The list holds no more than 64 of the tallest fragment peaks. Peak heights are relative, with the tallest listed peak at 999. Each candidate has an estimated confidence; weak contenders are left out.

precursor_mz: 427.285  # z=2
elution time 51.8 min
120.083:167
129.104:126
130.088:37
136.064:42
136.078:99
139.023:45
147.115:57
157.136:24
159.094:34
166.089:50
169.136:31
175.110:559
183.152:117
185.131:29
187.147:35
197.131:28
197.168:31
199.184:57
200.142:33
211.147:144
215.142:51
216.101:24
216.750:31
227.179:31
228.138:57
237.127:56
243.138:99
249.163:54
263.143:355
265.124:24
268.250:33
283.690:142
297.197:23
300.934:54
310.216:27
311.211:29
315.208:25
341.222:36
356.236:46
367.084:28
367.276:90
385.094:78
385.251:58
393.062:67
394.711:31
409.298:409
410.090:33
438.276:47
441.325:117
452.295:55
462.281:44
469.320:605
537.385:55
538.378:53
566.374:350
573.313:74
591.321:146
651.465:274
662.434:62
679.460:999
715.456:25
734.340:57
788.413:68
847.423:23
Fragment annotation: [(175.110, "y2 +VG"), (385.251, "y4 +PI"), (356.236, "b3 +KLN"), (469.320, "b4 +I"), (566.374, "b5 +P"), (283.690, "b5 2+"), (679.460, "b6 +I"), (452.295, "b4-NH3"), (662.434, "b6-NH3"), (441.325, "a4"), (538.378, "a5"), (651.465, "a6"), (183.152, "int(IP-CO)"), (200.142, "int(LN-CO)"), (211.147, "int(IP)"), (228.138, "int(LN)"), (310.216, "int(PIV)"), (341.222, "int(LNI)"), (438.276, "int(LNIP)")]
Best candidate: KLNIPIVG (0.80)
Observed mass: 852.555 Da

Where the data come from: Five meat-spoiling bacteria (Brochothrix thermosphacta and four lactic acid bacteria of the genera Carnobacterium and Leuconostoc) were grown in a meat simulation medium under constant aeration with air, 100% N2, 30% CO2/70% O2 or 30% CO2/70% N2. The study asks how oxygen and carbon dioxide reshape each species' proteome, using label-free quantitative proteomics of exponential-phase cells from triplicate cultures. Experimental condition: material: bacterial cells; medium: meat simulation medium; time: exponential growth phase. Digestion enzyme: trypsin. Spectra from Q Exactive HF-X, fragmentation method HCD.